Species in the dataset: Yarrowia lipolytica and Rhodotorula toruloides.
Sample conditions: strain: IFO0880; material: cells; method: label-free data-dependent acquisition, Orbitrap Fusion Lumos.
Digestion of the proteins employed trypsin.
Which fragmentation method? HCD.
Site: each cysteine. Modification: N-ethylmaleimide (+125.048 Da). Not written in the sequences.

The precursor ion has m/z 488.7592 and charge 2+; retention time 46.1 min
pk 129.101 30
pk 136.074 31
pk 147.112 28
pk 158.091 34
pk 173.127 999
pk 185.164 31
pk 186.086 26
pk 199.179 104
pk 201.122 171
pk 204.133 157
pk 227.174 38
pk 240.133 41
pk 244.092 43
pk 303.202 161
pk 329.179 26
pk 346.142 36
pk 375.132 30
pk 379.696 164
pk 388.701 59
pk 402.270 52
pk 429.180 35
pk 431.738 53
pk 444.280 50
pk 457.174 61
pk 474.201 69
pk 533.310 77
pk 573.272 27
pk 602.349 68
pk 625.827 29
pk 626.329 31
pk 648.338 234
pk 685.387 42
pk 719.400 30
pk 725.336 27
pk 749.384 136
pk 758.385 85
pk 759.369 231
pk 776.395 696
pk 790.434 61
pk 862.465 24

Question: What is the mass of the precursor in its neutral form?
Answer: 975.504 Da, i.e. (m/z − 1.00728) × 2.

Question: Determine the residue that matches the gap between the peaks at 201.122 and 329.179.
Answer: The step is 128.057; glutamine (Q) has residue mass 128.059 and matches it.

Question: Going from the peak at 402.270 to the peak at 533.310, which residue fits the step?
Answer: The separation is 131.040, consistent with methionine (M) at residue mass 131.040.

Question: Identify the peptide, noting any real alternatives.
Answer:
  SIQDMVVGK	0.99

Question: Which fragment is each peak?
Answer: 129.101 y1-H2O; 147.112 y1; 173.127 a2; 201.122 b2; 204.133 y2; 244.092 internal QD; 303.202 y3; 329.179 b3; 346.142 internal DMV; 375.132 internal QDM; 379.696 y7-H2O^2; 388.701 y7^2; 402.270 y4; 474.201 internal QDMV; 533.310 y5; 648.338 y6; 758.385 y7-H2O; 759.369 y7-NH3; 776.395 y7